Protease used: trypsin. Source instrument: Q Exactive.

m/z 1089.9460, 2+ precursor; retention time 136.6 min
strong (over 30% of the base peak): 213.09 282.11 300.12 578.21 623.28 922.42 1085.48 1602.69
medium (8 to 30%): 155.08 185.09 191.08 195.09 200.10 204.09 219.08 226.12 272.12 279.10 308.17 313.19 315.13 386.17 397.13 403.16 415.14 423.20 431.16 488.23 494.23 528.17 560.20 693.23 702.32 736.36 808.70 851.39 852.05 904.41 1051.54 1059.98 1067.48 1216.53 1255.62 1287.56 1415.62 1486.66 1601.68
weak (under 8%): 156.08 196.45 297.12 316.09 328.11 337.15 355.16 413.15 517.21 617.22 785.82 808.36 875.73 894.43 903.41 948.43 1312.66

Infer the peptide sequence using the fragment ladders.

The uncharged mass of the precursor at m/z 1089.9460 (2+) is 2177.877 Da.

y ladder (C-terminus first), start = water + proton (19.018):
y2 279.10: +260.08 = a gap, perhaps E + M
y? 578.21: +299.11 = a gap (residues unknown)
y? 693.23: +115.02 = D
MH+ minus the last y ion: 1485.65 = a gap (residues unknown)

b series | from N-terminus | start H+ (1.007):
b2 195.09: +194.08 = a gap, perhaps G + H
b3 308.17: +113.08 = L/I
b4 423.20: +115.03 = D
b5 494.23: +71.03 = A
b6 623.28: +129.05 = E
b7 736.36: +113.08 = L/I
b8 851.39: +115.03 = D
b9 922.42: +71.03 = A
b10 1085.48: +163.06 = Y
b11 1216.53: +131.05 = M
b12 1287.56: +71.03 = A
b13 1415.62: +128.06 = Q
b14 1486.66: +71.04 = A
b15 1601.68: +115.02 = D

That gives {194.08}LDAELDAYMAQAD{299.11}{260.08}; these steps do not settle the rest. Read L as L or I.

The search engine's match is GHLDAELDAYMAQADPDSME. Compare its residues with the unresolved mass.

GH accounts for the 194.08 gap (calc. 194.080).
PDS accounts for the 299.11 gap (calc. 299.112).
ME accounts for the 260.08 gap (calc. 260.083).
Its calculated mass is 2177.888 Da, and the precursor gives 2177.877.

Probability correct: 90%
Labelled peaks:
ion	m/z
y2	279.10
y5	578.21
y6	693.23
b2	195.09
b3	308.17
b4	423.20
b5	494.23
b6	623.28
b7	736.36
b8	851.39
b9	922.42
b10	1085.48
b11	1216.53
b12	1287.56
b13	1415.62
b14	1486.66
b15	1601.68
y5-H2O	560.20
b9-H2O	904.41
b10-H2O	1067.48
a9	894.43
internal-DP-CO	185.09
internal-SM-CO	191.08
internal-AQ	200.10
internal-DP	213.09
internal-SM	219.08
internal-PDS-H2O	282.11
internal-PDS	300.12
internal-QAD	315.13
internal-DPD	328.11
internal-AQAD	386.17
internal-DPDS	415.14
internal-PDSM	431.16
b15 iso1	1602.69